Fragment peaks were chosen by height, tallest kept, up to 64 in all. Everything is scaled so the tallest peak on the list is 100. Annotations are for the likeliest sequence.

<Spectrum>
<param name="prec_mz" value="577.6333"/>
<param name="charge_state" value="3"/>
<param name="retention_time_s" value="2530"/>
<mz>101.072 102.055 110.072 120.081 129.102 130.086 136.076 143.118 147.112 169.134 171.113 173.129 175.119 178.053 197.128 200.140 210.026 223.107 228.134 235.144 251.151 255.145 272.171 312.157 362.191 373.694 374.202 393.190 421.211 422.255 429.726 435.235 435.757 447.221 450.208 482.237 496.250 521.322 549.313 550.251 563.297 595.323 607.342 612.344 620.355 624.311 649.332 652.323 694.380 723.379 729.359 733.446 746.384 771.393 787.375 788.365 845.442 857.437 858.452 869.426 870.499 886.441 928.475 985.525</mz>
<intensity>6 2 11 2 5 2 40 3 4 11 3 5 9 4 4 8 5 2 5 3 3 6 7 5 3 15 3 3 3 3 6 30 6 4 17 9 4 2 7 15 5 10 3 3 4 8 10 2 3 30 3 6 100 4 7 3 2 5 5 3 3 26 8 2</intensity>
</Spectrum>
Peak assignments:
175.119 → y(1) +R
272.171 → y(2) +P
435.235 → y(3) +Y
649.332 → y(5) +VD
746.384 → y(6) +P
373.694 → y(6)++
845.442 → y(7) +V
482.237 → b(5)
595.323 → b(6) +L
723.379 → b(7) +Q
362.191 → b(7)++
886.441 → b(8) +Y
255.145 → y(2)-NH3
729.359 → y(6)-NH3
496.250 → y(8)-NH3++
393.190 → b(4)-H2O
869.426 → b(8)-NH3
858.452 → a(8)
169.134 → VP-CO internal
197.128 → VP internal
312.157 → PVD internal
101.072 → imm(Q)
110.072 → imm(H)
136.076 → imm(Y)
Candidates, best first:
1) VSSHALQYVPVDYPR, confident
Modifications: none
Chemical formula: C79H119N21O23
Calculated monoisotopic mass: 1729.8788 Da
Error: -0.4 ppm
Share of listed intensity explained: 65%
Bonds covered: 9 of 14
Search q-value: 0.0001
Measured neutral mass: 1729.878 Da

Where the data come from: Proteins were subjected to digestion with trypsin. Run on Q Exactive, fragmented with HCD.